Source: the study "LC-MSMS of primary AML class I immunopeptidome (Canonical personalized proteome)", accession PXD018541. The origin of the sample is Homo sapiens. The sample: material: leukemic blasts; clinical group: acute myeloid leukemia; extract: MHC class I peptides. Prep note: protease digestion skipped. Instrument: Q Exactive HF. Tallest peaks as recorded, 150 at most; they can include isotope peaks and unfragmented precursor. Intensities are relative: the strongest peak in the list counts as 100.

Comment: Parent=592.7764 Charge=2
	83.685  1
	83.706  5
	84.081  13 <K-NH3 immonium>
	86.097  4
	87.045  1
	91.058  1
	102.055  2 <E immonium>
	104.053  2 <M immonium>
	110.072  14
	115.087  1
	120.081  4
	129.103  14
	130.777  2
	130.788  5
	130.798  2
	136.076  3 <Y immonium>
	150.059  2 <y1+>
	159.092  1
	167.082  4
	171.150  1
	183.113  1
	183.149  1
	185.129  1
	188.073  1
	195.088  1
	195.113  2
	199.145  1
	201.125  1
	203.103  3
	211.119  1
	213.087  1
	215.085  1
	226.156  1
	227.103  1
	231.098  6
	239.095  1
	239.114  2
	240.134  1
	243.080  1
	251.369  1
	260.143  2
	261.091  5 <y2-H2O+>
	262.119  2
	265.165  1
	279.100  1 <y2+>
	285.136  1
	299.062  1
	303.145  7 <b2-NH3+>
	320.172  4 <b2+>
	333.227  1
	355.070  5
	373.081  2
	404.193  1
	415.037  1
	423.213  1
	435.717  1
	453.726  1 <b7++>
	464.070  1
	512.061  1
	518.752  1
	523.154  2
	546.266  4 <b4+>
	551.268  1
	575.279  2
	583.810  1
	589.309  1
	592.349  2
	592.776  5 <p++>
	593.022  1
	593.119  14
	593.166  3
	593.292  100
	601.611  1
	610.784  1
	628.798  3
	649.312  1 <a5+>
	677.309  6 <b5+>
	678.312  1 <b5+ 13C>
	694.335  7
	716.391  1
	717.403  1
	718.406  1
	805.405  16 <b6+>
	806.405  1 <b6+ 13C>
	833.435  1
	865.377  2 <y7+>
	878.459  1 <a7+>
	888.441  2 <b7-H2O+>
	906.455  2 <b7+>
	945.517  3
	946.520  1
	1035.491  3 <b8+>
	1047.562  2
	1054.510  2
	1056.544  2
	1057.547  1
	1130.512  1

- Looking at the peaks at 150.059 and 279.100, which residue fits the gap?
  The gap comes to 129.041. The residue that fits is glutamate (E), residue mass 129.043.

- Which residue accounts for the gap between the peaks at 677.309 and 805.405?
  A residue mass of 128.095, that of lysine (K), matches the observed gap of 128.096.

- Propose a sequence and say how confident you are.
  #1 YRPEMKTEM	99%